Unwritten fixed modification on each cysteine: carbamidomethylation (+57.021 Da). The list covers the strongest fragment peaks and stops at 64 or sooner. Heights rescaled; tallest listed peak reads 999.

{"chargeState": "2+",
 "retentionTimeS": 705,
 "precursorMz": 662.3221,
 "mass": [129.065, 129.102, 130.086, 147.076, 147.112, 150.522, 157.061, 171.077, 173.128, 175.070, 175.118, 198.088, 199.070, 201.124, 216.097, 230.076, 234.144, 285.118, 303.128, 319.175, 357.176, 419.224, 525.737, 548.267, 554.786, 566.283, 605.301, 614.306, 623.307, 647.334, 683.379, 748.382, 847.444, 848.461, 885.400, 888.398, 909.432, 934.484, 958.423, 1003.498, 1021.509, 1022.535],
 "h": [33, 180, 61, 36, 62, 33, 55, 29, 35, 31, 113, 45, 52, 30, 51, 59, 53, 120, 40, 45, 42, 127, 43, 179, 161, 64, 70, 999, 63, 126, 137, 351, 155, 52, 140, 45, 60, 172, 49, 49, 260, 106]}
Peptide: SSQSSVTVENASK, almost certain, 99%
Modified residues: none; Elemental formula: C52H90N16O24; Error: -1.3 ppm; Explained intensity: 50%; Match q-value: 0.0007; From protein: Zinc finger protein 280C (ZNF280C, Q8ND82); Measured neutral mass: 1322.630 Da; Order taken from the database: N10-A11
Peaks accounted for:
147.112: y1
234.144: y2
419.224: y4
548.267: y5
647.334: y6
748.382: y7
847.444: y8
934.484: y9
1021.509: y10
175.070: b2
303.128: b3
129.102: y1-18
130.086: y1-17
1003.498: y10-18
566.283: y11-18^2
157.061: b2-18
285.118: b3-18
888.398: b9-17
147.076: a2
173.128: int(VT-28)
198.088: int(SQ-18)
201.124: int(VT)
216.097: int(SQ)

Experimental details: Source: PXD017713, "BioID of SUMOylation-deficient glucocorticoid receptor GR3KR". The origin of the sample is Homo sapiens. Sample details: strain: Flp-In 293 T-REx; material: cells; genotype: BirA*-GR3KR SUMOylation-deficient glucocorticoid receptor (K277,293,703R), tetracycline-inducible; treatment: dexamethasone; time: 6 h; extract: Strep-Tactin biotin pull-down. Proteins were subjected to digestion with trypsin. Measured on LTQ Orbitrap Elite (HCD).